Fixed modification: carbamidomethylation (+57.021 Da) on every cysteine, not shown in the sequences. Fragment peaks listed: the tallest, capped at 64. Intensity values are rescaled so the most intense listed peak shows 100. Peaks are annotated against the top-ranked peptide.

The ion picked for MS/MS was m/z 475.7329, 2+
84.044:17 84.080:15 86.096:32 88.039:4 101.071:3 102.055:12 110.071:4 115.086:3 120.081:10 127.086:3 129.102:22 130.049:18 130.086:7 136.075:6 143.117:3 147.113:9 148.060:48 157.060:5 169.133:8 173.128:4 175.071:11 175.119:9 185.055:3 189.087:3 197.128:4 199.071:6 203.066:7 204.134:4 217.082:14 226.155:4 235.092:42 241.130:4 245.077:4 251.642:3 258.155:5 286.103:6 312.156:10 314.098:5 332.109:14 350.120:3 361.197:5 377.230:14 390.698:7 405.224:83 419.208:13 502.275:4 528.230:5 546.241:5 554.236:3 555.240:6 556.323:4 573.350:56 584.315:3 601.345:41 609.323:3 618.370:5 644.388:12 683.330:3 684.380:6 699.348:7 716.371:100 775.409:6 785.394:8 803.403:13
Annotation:
y1 +E 148.060
y2 +S 235.092
y3 +D 350.120
y5 +PV 546.241
b2 +RT 258.155
b3 +F 405.224
b4 +P 502.275
b4++ 251.642
b5 +V 601.345
b6 +D 716.371
b7 +S 803.403
y1-H2O 130.049
y2-H2O 217.082
y3-H2O 332.109
y5-H2O 528.230
b2-NH3 241.130
b5-NH3 584.315
b6-NH3 699.348
b7-H2O 785.394
a3 377.230
a5 573.350
a7 775.409
internal PV-CO 169.133
internal DS-CO 175.071
internal DS-H2O 185.055
internal PV 197.128
internal DS 203.066
internal PVD 312.156
immonium E-H2O 84.044
immonium D 88.039
immonium E 102.055
immonium F 120.081
Best hit: RTFPVDSE
ID confidence: almost certain
Runners-up: n/a
Monoisotopic mass: 949.4505 Da
Backbone bonds with an ion: 6 of 7
Protein's organism: Pisum sativum
Measured neutral mass: 949.451 Da

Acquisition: The specimen is from Lathyrus oleraceus. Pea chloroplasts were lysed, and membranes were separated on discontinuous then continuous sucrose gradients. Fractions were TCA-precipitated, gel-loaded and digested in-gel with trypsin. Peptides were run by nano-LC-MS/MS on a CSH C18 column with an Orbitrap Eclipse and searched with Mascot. Experimental condition: material: chloroplast membrane fraction; extract: sucrose gradient membrane fraction, in-gel tryptic digest. Digested with trypsin. Run on Orbitrap Eclipse.